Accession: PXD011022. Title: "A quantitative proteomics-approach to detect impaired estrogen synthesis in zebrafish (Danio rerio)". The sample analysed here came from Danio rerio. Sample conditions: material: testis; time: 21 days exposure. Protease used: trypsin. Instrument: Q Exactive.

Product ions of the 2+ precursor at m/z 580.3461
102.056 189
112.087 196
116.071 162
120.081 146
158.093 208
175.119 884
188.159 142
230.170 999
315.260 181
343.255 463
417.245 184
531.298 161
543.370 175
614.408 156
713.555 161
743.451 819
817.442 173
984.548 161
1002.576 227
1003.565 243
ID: [+229.1629]-LLSAEIER
Confidence in the match: almost certain, 99%
Competing matches: none in contention
Calculated monoisotopic mass: 1158.6811 Da | Intensity explained: 77% | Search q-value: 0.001 | From protein: KH domain-containing, RNA-binding, signal transduction-associated protein 1 (khdrbs1a, Q6NW56) | Location: 38-45 | Species: Danio rerio | Residues the ladder does not order: L2-S3, I6-E7
Matched peaks:
immonium E 102.056
immonium R-NH3 112.087
y1-NH3 158.093
y1 175.119
intact tag 230.170
a1 315.260
b1 343.255
y3 417.245
b3 543.370
b4 614.408
b5 743.451
y7 817.442